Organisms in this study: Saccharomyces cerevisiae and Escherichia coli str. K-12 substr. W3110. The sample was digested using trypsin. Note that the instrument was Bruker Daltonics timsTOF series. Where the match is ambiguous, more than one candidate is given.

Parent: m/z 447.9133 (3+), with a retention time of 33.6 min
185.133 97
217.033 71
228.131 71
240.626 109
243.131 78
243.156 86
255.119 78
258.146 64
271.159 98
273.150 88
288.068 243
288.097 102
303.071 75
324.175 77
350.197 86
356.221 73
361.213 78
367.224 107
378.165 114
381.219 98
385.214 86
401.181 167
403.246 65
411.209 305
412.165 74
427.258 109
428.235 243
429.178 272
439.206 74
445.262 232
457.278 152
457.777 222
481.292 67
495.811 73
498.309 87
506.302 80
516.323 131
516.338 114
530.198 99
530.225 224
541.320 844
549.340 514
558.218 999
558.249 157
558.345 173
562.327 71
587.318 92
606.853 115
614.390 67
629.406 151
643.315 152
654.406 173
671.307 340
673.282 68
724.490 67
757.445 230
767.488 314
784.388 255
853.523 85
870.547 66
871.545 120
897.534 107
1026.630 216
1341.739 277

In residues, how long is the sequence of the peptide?
It has 11 residues.

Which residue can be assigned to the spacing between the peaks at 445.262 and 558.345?
A residue mass of 113.084, that of leucine or isoleucine (L/I), matches the observed gap of 113.083.

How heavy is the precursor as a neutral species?
By the relation M = (m/z − 1.00728) × 3, M is 1340.718 Da.

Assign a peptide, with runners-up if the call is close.
1. M(+15.99)D(-18.01)ALELLINRR | 0.90

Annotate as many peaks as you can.
internal-LE 243.131 | y(4)-17(2+) 271.159 | a(3) 288.097 | a(4) 401.181 | y(3)-17 428.235 | b(4) 429.178 | y(3) 445.262 | y(7)(2+) 457.278 | a(5) 530.225 | y(4)-17 541.320 | y(9)(2+) 549.340 | b(5) 558.218 | y(4) 558.345 | y(5)-17 654.406 | b(6) 671.307 | y(6)-17 767.488 | b(7) 784.388 | y(8) 1026.630

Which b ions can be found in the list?
b4, b5, b6 and b7.

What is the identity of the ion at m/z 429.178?
The peak at m/z 429.178 is the ion b(4), which here means the first 4 residues (MDAL), charge 1+.

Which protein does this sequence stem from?
Putative NAD(P)H nitroreductase YdjA (ydjA, P0ACY2, Escherichia coli), residues 1 to 11.